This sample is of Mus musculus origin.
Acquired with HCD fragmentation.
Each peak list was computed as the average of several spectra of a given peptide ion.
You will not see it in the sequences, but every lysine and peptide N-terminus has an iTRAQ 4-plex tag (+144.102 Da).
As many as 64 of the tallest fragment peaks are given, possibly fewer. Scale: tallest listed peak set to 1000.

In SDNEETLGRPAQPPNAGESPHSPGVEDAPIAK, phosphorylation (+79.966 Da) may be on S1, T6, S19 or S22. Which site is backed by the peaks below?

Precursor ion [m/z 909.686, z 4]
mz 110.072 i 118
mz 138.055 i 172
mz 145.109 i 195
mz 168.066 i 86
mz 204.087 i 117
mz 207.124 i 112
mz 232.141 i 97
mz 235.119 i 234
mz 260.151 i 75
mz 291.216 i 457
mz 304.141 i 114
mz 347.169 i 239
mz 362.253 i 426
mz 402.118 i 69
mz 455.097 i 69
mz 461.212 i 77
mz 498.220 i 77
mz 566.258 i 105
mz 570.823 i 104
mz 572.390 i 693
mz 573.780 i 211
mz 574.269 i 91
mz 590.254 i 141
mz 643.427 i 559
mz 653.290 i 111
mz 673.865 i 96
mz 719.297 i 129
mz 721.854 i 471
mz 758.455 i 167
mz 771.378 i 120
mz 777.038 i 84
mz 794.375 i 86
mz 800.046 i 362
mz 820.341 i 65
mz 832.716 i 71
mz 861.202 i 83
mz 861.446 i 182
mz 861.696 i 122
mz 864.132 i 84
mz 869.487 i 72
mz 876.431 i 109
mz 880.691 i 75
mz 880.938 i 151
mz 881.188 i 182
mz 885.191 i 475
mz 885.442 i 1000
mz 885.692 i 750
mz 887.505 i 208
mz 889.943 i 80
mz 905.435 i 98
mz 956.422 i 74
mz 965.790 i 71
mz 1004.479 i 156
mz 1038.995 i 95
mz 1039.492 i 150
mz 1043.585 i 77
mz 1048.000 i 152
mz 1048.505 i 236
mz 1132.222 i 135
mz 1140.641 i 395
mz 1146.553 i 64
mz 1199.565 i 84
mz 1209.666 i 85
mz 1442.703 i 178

Evidence: y13(2+) at 771.378, b21(3+) at 777.038 and b19(2+) at 1048.000. Fits S22. Does not fit S19. The fragment evidence, b9(2+) at 573.780, b12(2+) at 721.854 and b12 at 1442.703, agrees with S22 but not with T6. Agreement with b2 at 347.169, b9(2+) at 573.780 and b12(2+) at 721.854 is found for S22 but not for S1. Modified at S22: SDNEETLGRPAQPPNAGESPHS[+79.9663]PGVEDAPIAK.

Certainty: 95%
Fragment assignments: 110.07 H immonium, 145.11 whole tag, 207.12 internal PH-28, 232.14 b1, 235.12 internal PH, 291.22 y1, 347.17 b2, 362.25 y2, 402.12 internal PHS[+79.9663], 461.21 b3, 498.22 internal PGVED, 566.26 internal PPNAGE, 570.82 y10(2+), 572.39 y4, 573.78 b9(2+), 590.25 b4, 643.43 y5, 673.87 y12-98(2+), 719.30 b5, 721.85 b12(2+), 758.46 y6, 771.38 y13(2+), 777.04 b21(3+), 820.34 b6, 869.49 y7-18, 885.19 parent-98(4+), 885.44 parent-98(4+) M+1, 885.69 parent-98(4+) M+2, 887.51 y7, 905.44 parent-17(4+), 1004.48 b18(2+), 1039.00 b19-18(2+), 1039.49 b19-17(2+), 1043.59 y9, 1048.00 b19(2+), 1048.51 b19(2+) M+1, 1140.64 y10, 1146.55 b9, 1199.57 b22-98(2+), 1209.67 y11-98, 1442.70 b12